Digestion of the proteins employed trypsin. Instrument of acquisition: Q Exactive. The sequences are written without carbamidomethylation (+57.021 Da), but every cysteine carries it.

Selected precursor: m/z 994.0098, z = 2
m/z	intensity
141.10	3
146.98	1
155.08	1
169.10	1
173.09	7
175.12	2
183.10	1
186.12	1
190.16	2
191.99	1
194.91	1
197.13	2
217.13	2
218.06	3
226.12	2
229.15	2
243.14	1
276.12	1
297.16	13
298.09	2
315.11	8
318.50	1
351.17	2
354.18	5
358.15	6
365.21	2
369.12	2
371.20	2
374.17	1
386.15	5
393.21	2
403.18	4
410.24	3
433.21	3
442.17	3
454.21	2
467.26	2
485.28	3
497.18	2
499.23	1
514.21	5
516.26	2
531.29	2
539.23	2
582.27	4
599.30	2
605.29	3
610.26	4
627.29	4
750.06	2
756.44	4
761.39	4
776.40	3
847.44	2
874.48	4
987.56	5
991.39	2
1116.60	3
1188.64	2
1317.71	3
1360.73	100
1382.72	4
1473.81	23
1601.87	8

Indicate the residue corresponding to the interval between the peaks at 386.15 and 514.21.
Gap of 128.06 observed, consistent with residue mass 128.06 for glutamine (Q).

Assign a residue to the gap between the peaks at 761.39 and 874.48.
Gap: 113.09 | Match: leucine or isoleucine (L/I) | Residue mass: 113.08

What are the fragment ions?
y2 +PG (173.09) | y6 (605.29) | y7 +R (761.39) | y8 +L (874.48) | y9 +L (987.56) | y10 +E (1116.60) | y12 +PF (1360.73) | y13 +L (1473.81) | y14 +Q (1601.87) | b2 +CG (218.06) | b3 +P (315.11) | b4 +A (386.15) | b5 +Q (514.21) | b6 +L (627.29) | b12 (1382.72) | y2-H2O (155.08) | y9-H2O++ (485.28) | b5-NH3 (497.18) | b6-NH3 (610.26) | a4 (358.15) | a6 (599.30) | internal PA-CO (141.10) | internal PA (169.10) | internal GPA (226.12) | internal PAQ (297.16) | internal GPAQ (354.18) | internal PFE (374.17) | internal PAQL (410.24) | internal PFST (433.21) | internal PFELLR (756.44)

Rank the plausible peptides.
CGPAQLPFELLRPFSTPG [near certain]

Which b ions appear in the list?
b2, b3, b4, b5, b6 and b12.